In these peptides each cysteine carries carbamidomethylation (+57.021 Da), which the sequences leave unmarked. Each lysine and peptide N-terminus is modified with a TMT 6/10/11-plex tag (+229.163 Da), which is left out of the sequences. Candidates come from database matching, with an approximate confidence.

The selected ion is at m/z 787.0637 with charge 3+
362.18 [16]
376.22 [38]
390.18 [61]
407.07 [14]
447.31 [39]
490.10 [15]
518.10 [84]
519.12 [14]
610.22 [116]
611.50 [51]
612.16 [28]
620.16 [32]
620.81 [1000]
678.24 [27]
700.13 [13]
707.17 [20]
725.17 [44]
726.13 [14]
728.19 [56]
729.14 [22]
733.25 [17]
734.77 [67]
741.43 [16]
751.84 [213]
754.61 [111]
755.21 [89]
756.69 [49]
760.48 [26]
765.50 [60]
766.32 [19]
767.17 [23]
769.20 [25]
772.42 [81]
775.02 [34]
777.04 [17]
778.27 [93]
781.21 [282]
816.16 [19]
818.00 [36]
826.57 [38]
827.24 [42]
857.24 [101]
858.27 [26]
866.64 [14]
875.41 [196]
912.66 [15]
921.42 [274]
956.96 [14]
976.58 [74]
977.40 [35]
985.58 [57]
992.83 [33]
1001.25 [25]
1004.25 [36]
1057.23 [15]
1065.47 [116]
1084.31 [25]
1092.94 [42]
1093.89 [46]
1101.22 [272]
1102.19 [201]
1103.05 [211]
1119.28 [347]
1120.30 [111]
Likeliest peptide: CQPIEFDSTGNRDYAK
Estimated probability: 99%
Modified residues: only the fixed ones
Intensity explained: 59%
Backbone bonds with an ion: 10 of 15
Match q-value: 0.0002
Species: Mus musculus
Neutral mass: 2358.169 Da
Residues the ladder does not order: P3-I4, S8-R12
Identified fragments: {"376.22": "y1", "390.18": "b1", "447.31": "y2", "518.10": "b2", "519.12": "b2 13C", "610.22": "y3", "620.81": "y9^2", "678.24": "y10^2", "725.17": "y4", "726.13": "y4 13C", "728.19": "b4", "729.14": "b4 13C", "751.84": "y11^2", "781.21": "prec-H2O^3", "857.24": "b5", "858.27": "b5 13C", "875.41": "b13^2", "921.42": "y14^2", "985.58": "y15^2", "1004.25": "b6", "1119.28": "b7", "1120.30": "b7 13C"}

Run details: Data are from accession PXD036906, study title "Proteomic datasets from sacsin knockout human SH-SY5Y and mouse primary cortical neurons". Organism of origin: Mus musculus. Digest: trypsin. Peptide fragmentation: CID. Expect fragment mass errors of up to 0.5 m/z.